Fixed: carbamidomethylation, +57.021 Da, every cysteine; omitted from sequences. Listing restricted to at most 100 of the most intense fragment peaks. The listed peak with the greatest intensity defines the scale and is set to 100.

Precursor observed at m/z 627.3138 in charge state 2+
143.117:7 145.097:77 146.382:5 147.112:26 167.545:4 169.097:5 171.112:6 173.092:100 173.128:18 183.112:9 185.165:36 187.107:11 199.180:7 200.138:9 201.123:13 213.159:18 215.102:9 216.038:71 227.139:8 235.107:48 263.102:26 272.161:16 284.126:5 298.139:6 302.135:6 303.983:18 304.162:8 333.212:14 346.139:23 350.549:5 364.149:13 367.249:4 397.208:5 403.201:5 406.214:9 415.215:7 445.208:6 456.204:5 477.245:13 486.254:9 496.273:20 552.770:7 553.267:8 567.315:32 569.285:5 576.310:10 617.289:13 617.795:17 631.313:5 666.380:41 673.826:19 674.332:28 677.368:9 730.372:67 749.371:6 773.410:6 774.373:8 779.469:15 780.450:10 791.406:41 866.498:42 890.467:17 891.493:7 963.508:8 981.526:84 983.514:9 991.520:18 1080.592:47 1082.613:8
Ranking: {"DFTVNTVAGAMK": "99%"}
Theoretical neutral mass: 1252.6122 Da; Mass error: +0.7 ppm; Share of listed intensity explained: 24%; Backbone bonds with an ion: 8 of 11; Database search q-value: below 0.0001; From protein: Rho GTPase-activating protein 35 (ARHGAP35, E1B801); Location: 1312-1323; Species: Bos taurus; Residues the ladder does not order: D1-F2, G9-M11
Identified fragments:
147.112	y_1
235.107	a_2
263.102	b_2
272.161	int. TVA
346.139	b_3-H2O
364.149	b_3
406.214	y_4
445.208	b_4-H2O
477.245	y_5
496.273	y_10 2+
576.310	y_6
677.368	y_7
773.410	y_8-H2O
774.373	y_8-NH3
791.406	y_8
890.467	y_9
991.520	y_10

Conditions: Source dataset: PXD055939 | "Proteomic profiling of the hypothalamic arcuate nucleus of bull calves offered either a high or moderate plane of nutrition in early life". The sample comes from Bos taurus. The sample: material: hypothalamic arcuate nucleus. Proteins were subjected to digestion with trypsin. Fragmentation: HCD; instrument: Q Exactive HF.